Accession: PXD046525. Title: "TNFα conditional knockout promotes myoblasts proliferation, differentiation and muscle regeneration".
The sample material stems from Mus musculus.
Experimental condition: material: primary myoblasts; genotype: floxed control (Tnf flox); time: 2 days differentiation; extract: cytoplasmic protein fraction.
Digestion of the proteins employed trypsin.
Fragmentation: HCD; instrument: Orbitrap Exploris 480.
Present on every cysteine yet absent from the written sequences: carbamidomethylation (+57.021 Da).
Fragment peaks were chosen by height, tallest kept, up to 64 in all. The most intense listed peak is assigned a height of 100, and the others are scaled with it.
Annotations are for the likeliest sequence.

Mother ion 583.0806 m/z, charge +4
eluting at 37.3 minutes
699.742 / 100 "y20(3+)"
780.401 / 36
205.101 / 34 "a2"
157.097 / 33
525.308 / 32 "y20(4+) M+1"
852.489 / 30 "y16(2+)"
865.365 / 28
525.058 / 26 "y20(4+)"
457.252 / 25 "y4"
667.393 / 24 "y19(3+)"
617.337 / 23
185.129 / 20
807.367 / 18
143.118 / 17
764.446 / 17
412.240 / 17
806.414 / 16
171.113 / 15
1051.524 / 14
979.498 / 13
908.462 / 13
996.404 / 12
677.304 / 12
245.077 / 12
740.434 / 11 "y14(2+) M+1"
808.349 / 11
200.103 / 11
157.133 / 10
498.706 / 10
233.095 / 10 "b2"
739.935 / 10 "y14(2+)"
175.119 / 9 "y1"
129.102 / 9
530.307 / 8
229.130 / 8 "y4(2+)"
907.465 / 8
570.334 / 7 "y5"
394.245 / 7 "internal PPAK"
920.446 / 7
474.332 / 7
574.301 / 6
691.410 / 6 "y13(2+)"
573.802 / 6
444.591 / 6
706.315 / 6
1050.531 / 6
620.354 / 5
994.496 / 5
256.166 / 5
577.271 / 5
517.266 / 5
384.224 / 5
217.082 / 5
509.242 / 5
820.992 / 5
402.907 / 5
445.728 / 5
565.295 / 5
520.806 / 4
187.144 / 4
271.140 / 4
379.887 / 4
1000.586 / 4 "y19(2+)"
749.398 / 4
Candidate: TMPPAKPQPPARPPPPVLPANR - good, 90%
Backbone bonds with an ion: 8 of 21
Species: Mus musculus
Observed mass: 2328.293 Da
Further peaks fit a co-eluting peptide: LGSTGENFLAR [z=2] - 171.113 is b2, 620.354 is y5, 749.398 is y6, 806.414 is y7, 907.465 is y8, 994.496 is y9, 1051.524 is y10